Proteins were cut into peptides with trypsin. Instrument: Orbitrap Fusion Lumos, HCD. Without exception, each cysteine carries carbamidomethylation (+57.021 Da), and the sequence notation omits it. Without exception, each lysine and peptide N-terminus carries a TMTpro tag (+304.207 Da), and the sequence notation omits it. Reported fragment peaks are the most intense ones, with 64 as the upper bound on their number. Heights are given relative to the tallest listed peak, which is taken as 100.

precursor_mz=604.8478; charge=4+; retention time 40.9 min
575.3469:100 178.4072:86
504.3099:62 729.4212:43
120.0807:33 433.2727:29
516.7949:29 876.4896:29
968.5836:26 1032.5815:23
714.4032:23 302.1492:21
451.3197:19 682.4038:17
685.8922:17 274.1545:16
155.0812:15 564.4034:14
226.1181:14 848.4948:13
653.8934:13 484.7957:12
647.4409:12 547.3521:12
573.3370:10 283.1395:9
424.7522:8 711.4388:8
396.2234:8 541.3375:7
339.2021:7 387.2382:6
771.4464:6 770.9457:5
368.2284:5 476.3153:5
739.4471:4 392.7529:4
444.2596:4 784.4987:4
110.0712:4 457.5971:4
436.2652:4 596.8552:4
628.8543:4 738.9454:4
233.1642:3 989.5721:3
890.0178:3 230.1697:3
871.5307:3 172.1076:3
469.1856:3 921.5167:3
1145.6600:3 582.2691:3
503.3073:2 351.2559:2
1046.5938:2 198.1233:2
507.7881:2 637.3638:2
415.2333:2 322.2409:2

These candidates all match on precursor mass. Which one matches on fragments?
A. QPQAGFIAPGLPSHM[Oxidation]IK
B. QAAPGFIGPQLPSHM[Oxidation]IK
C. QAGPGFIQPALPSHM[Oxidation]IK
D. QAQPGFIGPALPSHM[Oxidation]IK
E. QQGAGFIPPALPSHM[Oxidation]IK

B, namely QAAPGFIGPQLPSHM[Oxidation]IK. How many b and y ions does each candidate match? 14 for A, 22 for B, 11 for C, 15 for D and 10 for E.

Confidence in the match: 0.99
Fragment ions: 110.0712 -> immonium H | 120.0807 -> immonium F | 155.0812 -> internal-PG | 198.1233 -> internal-PQ-CO | 226.1181 -> internal-PQ | 283.1395 -> internal-GPQ | 302.1492 -> internal-PGF | 339.2021 -> internal-PQL | 392.7529 -> y4-CH4SO 2+ | 396.2234 -> internal-IGPQ | 415.2333 -> internal-PGFI | 424.7522 -> y4 2+ | 433.2727 -> b1 | 451.3197 -> y1 | 457.5971 -> y9 3+ | 469.1856 -> internal-PSHM[Oxidation] | 476.3153 -> a2 | 484.7957 -> y6-CH4SO 2+ | 504.3099 -> b2 | 507.7881 -> y6-H2O 2+ | 516.7949 -> y6 2+ | 541.3375 -> y7-CH4SO 2+ | 547.3521 -> a3 | 564.4034 -> y2 | 573.3370 -> y7 2+ | 575.3469 -> b3 | 582.2691 -> internal-PSHM[Oxidation]I | 628.8543 -> y8-NH3 2+ | 637.3638 -> y8 2+ | 647.4409 -> y3-CH4SO | 653.8934 -> y9-CH4SO 2+ | 682.4038 -> y10-CH4SO 2+ | 685.8922 -> y9 2+ | 711.4388 -> y3 | 714.4032 -> y10 2+ | 729.4212 -> b5 | 738.9454 -> y11-CH4SO 2+ | 739.4471 -> y11-CH4SO 2+ isotope | 770.9457 -> y11 2+ | 771.4464 -> y11 2+ isotope | 784.4987 -> y4-CH4SO | 848.4948 -> y4 | 871.5307 -> y5-CH4SO | 876.4896 -> b6 | 921.5167 -> y14 2+ | 968.5836 -> y6-CH4SO | 989.5721 -> b7 | 1032.5815 -> y6 | 1046.5938 -> b8 | 1145.6600 -> y7